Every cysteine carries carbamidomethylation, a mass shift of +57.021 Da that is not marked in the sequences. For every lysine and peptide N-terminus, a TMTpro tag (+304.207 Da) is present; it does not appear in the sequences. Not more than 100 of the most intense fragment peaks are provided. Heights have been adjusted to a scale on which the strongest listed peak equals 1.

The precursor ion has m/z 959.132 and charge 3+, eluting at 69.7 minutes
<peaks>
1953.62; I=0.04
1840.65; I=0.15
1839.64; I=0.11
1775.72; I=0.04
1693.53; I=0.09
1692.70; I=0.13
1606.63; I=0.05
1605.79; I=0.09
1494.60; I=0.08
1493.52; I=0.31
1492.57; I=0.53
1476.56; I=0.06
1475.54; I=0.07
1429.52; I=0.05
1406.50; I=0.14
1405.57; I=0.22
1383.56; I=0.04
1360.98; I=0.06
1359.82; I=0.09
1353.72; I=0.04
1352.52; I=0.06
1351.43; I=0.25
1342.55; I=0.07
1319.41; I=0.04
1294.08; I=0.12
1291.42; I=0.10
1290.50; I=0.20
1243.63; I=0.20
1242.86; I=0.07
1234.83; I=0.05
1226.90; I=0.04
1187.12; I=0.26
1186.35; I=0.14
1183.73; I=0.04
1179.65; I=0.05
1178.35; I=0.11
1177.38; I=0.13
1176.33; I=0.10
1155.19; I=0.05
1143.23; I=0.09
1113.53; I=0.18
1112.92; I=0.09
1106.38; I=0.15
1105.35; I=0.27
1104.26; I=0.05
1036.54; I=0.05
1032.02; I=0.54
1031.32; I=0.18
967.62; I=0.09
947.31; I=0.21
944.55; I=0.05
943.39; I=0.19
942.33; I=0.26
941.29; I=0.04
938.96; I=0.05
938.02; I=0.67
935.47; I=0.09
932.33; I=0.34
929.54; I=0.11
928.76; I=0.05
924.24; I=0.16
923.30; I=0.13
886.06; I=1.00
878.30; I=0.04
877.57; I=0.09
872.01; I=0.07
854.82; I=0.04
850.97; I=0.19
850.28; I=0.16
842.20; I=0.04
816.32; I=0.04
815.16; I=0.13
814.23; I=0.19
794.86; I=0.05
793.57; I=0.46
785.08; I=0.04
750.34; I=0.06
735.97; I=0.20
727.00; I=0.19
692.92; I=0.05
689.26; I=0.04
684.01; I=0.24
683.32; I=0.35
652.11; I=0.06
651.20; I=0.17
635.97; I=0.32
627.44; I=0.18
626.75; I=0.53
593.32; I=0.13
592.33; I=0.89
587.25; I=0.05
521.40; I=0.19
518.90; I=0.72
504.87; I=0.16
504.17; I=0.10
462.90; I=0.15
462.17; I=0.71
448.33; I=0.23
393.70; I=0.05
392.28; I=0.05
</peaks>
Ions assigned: 504.17 is y4, 651.20 is y5 +M(+15.99), 814.23 is y6 +Y, 942.33 is y7 +Q, 1105.35 is y8 +Y, 1176.33 is y9 +A, 1290.50 is y10 +N, 1405.57 is y11 +D, 1492.57 is y12 +S, 1605.79 is y13 +I, 1692.70 is y14 +S, 1839.64 is y15 +F, 392.28 is b1 +S, 689.26 is b4 +EAP, 393.70 is b5^2 +P, 923.30 is b6 +H, 462.17 is b6^2, 1036.54 is b7 +I, 518.90 is b7^2, 635.97 is b9^2 +FS, 1383.56 is b10 +I, 735.97 is b11^2 +S, 793.57 is b12^2 +D, 850.28 is b13^2 +N, 886.06 is b14^2 +A, 967.62 is b15^2 +Y, 1031.32 is b16^2 +Q, 1113.53 is b17^2 +Y, 1186.35 is b18^2 +M(+15.99), 1294.08 is b20^2 +LT, 1351.43 is b21^2 +D, 1475.54 is y12-NH3, 727.00 is b11-H2O^2, 592.33 is b3 or b8^2, 652.11 is y5 isotope, 815.16 is y6 isotope, 943.39 is y7 isotope, 1106.38 is y8 isotope, 1291.42 is y10 isotope, 1406.50 is y11 isotope, 1476.56 is y12-NH3 isotope, 1493.52 is y12 isotope, 1606.63 is y13 isotope, 1693.53 is y14 isotope, 1840.65 is y15 isotope
Putative peptide: SEAPPHIFSISDNAYQYM(+15.99)LTDR, 99%
Modified residues: oxidation on M18
Calculated monoisotopic mass: 2874.3819 Da
Bond coverage: 18 of 21
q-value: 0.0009
Precursor neutral mass: 2874.374 Da
Residues the ladder does not order: E2-P4, L19-T20

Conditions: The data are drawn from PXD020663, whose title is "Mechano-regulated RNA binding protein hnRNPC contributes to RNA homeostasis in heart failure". Organism: Homo sapiens. Proteolysis: trypsin. Fragmentation: CID; instrument: Orbitrap Fusion Lumos. Fragment m/z values are accurate only to about 0.5.